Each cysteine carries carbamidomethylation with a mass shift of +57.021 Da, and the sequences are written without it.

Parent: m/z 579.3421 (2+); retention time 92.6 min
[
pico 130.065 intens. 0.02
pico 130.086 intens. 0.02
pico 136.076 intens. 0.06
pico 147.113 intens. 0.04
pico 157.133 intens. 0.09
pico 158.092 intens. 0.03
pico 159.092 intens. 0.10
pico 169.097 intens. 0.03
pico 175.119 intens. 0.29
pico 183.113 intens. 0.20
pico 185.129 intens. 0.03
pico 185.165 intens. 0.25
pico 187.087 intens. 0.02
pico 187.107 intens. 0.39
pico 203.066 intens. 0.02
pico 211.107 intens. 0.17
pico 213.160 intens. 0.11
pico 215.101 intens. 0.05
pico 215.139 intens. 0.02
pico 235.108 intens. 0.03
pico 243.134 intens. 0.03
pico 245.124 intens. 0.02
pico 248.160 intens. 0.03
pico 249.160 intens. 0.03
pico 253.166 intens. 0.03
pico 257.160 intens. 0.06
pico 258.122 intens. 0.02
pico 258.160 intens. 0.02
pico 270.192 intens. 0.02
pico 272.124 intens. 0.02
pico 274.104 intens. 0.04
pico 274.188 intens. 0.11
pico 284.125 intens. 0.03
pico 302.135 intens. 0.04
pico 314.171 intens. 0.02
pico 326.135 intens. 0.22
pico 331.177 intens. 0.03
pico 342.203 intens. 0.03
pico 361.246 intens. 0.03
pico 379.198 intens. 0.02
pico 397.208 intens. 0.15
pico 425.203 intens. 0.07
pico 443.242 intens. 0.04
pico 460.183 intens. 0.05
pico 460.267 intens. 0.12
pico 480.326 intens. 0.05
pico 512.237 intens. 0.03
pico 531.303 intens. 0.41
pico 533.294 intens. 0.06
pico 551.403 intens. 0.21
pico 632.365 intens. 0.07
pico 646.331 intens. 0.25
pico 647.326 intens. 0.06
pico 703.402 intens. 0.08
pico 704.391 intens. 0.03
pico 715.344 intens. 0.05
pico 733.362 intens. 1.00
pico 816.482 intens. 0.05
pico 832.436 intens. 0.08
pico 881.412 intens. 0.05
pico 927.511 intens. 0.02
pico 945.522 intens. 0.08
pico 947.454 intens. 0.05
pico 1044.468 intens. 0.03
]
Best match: VIELAVGDLTK
Chance of being right: 0.90
Other possibilities: none
Modified residues: none
Intensity explained: 15%
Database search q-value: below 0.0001
Protein match: Large ribosomal subunit protein uL5 (rplE, Q1LI49)
Species: Cupriavidus metallidurans
Labelled peaks:
[
pico 130.065 intens. 0.02 [n/a]
pico 130.086 intens. 0.02 [y1-NH3]
pico 136.076 intens. 0.06 [n/a]
pico 147.113 intens. 0.04 [y1]
pico 157.133 intens. 0.09 [n/a]
pico 158.092 intens. 0.03 [n/a]
pico 159.092 intens. 0.10 [n/a]
pico 169.097 intens. 0.03 [n/a]
pico 175.119 intens. 0.29 [n/a]
pico 183.113 intens. 0.20 [n/a]
pico 185.129 intens. 0.03 [n/a]
pico 185.165 intens. 0.25 [a2]
pico 187.087 intens. 0.02 [n/a]
pico 187.107 intens. 0.39 [n/a]
pico 203.066 intens. 0.02 [n/a]
pico 211.107 intens. 0.17 [n/a]
pico 213.160 intens. 0.11 [b2]
pico 215.101 intens. 0.05 [n/a]
pico 215.139 intens. 0.02 [n/a]
pico 235.108 intens. 0.03 [n/a]
pico 243.134 intens. 0.03 [n/a]
pico 245.124 intens. 0.02 [n/a]
pico 248.160 intens. 0.03 [y2]
pico 249.160 intens. 0.03 [n/a]
pico 253.166 intens. 0.03 [n/a]
pico 257.160 intens. 0.06 [n/a]
pico 258.122 intens. 0.02 [n/a]
pico 258.160 intens. 0.02 [n/a]
pico 270.192 intens. 0.02 [n/a]
pico 272.124 intens. 0.02 [n/a]
pico 274.104 intens. 0.04 [n/a]
pico 274.188 intens. 0.11 [n/a]
pico 284.125 intens. 0.03 [n/a]
pico 302.135 intens. 0.04 [n/a]
pico 314.171 intens. 0.02 [n/a]
pico 326.135 intens. 0.22 [n/a]
pico 331.177 intens. 0.03 [n/a]
pico 342.203 intens. 0.03 [b3]
pico 361.246 intens. 0.03 [y3]
pico 379.198 intens. 0.02 [n/a]
pico 397.208 intens. 0.15 [n/a]
pico 425.203 intens. 0.07 [n/a]
pico 443.242 intens. 0.04 [n/a]
pico 460.183 intens. 0.05 [n/a]
pico 460.267 intens. 0.12 [n/a]
pico 480.326 intens. 0.05 [n/a]
pico 512.237 intens. 0.03 [n/a]
pico 531.303 intens. 0.41 [n/a]
pico 533.294 intens. 0.06 [y5]
pico 551.403 intens. 0.21 [n/a]
pico 632.365 intens. 0.07 [y6]
pico 646.331 intens. 0.25 [n/a]
pico 647.326 intens. 0.06 [n/a]
pico 703.402 intens. 0.08 [y7]
pico 704.391 intens. 0.03 [n/a]
pico 715.344 intens. 0.05 [n/a]
pico 733.362 intens. 1.00 [n/a]
pico 816.482 intens. 0.05 [y8]
pico 832.436 intens. 0.08 [n/a]
pico 881.412 intens. 0.05 [n/a]
pico 927.511 intens. 0.02 [y9-H2O]
pico 945.522 intens. 0.08 [y9]
pico 947.454 intens. 0.05 [n/a]
pico 1044.468 intens. 0.03 [n/a]
]

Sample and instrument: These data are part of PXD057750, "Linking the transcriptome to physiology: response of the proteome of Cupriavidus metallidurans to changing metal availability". The sample originates from Cupriavidus metallidurans CH34. Sample conditions: medium: Tris-buffered mineral salt medium with sodium gluconate. Protein cleavage by trypsin. Note that the data were acquired on Orbitrap Exploris 480 with HCD fragmentation.